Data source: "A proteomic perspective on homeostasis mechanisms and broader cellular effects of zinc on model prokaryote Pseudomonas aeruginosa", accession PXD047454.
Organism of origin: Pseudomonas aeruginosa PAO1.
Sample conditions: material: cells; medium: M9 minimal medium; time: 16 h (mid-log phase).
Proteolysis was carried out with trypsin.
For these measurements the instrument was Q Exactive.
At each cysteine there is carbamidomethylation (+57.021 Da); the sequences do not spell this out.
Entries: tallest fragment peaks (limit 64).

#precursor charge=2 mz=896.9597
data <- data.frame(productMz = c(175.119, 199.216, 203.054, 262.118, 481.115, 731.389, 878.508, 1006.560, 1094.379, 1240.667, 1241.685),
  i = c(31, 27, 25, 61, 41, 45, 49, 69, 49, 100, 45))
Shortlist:
- GGFAYGPHQVLLSYQR 90%
Bonds covered: 4 of 15; Protein: Tyrosine porin OpdT (opdT, Q9I0X7); Position in protein: 295-310; Organism: Pseudomonas aeruginosa; Observed mass: 1791.905 Da; Residues whose order the peaks leave open: G1-F3, A4-H8, V10-Q15
Interpreted peaks: {"175.119": "y1", "262.118": "b3", "878.508": "y7", "1006.560": "y8"}